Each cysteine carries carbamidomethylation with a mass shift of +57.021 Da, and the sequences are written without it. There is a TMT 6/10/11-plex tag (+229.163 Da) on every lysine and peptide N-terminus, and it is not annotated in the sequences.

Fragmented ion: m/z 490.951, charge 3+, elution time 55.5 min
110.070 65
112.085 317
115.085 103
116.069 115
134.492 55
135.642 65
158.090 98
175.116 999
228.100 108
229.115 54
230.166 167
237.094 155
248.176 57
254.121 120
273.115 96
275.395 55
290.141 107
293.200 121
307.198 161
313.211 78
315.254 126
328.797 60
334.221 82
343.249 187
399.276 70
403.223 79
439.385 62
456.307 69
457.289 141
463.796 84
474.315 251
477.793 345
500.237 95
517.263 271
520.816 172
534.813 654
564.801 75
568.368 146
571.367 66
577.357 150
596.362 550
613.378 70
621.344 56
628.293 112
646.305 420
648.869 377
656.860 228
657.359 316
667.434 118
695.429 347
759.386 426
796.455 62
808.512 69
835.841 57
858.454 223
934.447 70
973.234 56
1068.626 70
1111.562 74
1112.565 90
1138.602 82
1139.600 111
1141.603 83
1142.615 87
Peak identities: 175.12 = y1, 290.14 = y2, 403.22 = y3, 517.26 = y4, 646.31 = y5, 759.39 = y6, 858.45 = y7, 564.80 = y9^2+, 343.25 = b1, 457.29 = b2, 307.20 = b3^2+, 477.79 = b6^2+, 1068.63 = b7, 534.81 = b7^2+, 648.87 = b9^2+, 158.09 = y1-NH3, 273.12 = y2-NH3, 500.24 = y4-NH3, 628.29 = y5-H2O, 1111.56 = y9-NH3, 596.36 = b3-NH3, 695.43 = b4-NH3, 808.51 = b5-NH3, 315.25 = a1, 229.12 = int LD, 112.09 = R-NH3 immonium, 230.17 = intact tag, 1112.57 = y9-NH3 isotope
Hits:
  LNRVLENLDR | 99%
Modified residues: only the fixed ones; Elemental formula: C60[13C]4H112N19[15N]O19; Calculated mass: 1469.8517 Da; Intensity explained: 64%; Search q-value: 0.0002; Organism: Mus musculus; Order not shown by the fragments: none

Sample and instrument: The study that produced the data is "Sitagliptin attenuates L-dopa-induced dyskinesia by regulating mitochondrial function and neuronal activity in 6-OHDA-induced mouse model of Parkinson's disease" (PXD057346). Origin (species): Mus musculus. Conditions of this sample: run type: fraction series; material: striatum; mixed conditions: vehicle + L-dopa and sitagliptin + L-dopa; fraction: fraction 11. Proteins were subjected to digestion with trypsin. Measured on Orbitrap Exploris 240 (HCD).